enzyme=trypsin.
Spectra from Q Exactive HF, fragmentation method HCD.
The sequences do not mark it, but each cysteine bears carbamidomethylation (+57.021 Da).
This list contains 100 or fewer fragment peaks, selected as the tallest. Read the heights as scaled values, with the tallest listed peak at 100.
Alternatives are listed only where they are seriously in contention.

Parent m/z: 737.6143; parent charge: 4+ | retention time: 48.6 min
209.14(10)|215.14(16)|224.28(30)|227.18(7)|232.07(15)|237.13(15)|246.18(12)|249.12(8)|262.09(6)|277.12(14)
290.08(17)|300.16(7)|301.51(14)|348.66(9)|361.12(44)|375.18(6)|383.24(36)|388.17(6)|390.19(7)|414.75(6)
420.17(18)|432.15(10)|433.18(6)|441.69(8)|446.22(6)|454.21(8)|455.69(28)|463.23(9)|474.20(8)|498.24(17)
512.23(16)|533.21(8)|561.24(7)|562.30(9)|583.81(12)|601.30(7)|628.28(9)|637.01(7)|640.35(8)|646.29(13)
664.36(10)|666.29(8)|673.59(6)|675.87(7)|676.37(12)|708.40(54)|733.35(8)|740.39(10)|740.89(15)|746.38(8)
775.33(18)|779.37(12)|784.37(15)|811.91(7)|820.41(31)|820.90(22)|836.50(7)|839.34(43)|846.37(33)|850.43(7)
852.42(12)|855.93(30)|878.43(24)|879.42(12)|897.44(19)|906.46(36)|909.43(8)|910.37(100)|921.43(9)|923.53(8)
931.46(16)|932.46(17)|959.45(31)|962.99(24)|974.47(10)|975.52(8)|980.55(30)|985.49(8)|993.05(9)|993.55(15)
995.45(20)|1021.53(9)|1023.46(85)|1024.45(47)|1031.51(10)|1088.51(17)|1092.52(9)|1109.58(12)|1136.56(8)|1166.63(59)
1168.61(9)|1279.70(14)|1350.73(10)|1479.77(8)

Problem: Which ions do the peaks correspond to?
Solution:
  910.37 b8
  1023.46 b9
  1166.63 y11
  708.40 y6
  361.12 internal ACE
  839.34 b7
  906.46 y17^2
  383.24 y3
  846.37 b8-64
  959.45 y26^3
  820.41 y15^2
  980.55 y9
  855.93 y16^2
  455.69 b8^2
  962.99 y18^2
  897.44 y17-18^2
  420.17 b7^2
  775.33 b7-64
  290.08 internal CE
  512.23 b9^2
  215.14 internal IT
  237.13 internal HV
  740.89 y14^2 isotope
  232.07 internal AC
  1279.70 y12
  1109.58 y10
  246.18 y2
  583.81 y11^2
  740.39 y14^2
  432.15 internal ACEA
  209.14 internal HV-28
  1350.73 y13
  562.30 internal PLDHV
  474.20 internal CEAL
  1479.77 y14
  923.53 y8
  733.35 parent-17^4
  640.35 y12^2
  227.18 internal II
  675.87 y13^2
  836.50 y7
  300.16 internal DAI
  561.24 b5
  811.91 y15-17^2
  375.18 b3
  262.09 internal CE-28

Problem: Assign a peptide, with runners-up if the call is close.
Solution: AM(ox)REGYDAIITACEALGEGSKPLDHVK
Estimated confidence: 0.99
Could also be: none found

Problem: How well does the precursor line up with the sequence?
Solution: With a calculated m/z of 737.6127, the error comes to +2.2 ppm.